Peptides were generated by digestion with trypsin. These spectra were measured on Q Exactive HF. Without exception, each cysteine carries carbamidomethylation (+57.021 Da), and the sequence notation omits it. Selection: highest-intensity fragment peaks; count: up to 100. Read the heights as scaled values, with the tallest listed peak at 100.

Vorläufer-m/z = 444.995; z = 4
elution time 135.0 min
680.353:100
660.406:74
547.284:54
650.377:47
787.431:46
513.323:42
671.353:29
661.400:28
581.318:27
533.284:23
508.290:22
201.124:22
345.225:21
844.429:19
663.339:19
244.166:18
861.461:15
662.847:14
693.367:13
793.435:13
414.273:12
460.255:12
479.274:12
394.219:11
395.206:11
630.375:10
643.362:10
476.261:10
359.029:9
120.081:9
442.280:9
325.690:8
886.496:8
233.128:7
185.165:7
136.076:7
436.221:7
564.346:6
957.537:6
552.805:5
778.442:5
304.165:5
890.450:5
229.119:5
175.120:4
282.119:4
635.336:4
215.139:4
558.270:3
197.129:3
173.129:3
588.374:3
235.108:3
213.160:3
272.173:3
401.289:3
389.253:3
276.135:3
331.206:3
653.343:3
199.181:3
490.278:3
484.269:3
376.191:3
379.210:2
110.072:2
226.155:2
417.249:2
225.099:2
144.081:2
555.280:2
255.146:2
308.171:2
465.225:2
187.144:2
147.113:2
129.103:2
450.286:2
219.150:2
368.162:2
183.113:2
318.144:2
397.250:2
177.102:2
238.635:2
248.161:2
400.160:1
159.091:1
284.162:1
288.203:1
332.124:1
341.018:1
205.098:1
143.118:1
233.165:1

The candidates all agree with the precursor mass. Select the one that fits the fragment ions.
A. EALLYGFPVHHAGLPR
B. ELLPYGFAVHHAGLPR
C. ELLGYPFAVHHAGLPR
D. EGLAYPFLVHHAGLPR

B fits best. Matched b and y ions by option: 9 for A, 14 for B, 12 for C and 9 for D.

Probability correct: 99%
Identified fragments: 650.377 (y6) | 787.431 (y7) | 513.323 (y5) | 581.318 (y11++) | 662.847 (y12++) | 479.274 (y9++) | 394.219 (y7++) | 120.081 (immonium F) | 442.280 (y4) | 325.690 (y6++) | 886.496 (y8) | 136.076 (immonium Y) | 957.537 (y9) | 552.805 (y10++) | 175.120 (y1) | 215.139 (a2) | 272.173 (y2) | 276.135 (internal GFA) | 379.210 (internal HAGL) | 110.072 (immonium H) | 255.146 (y2-NH3) | 308.171 (internal AVH) | 368.162 (internal YGF) | 318.144 (internal PYG)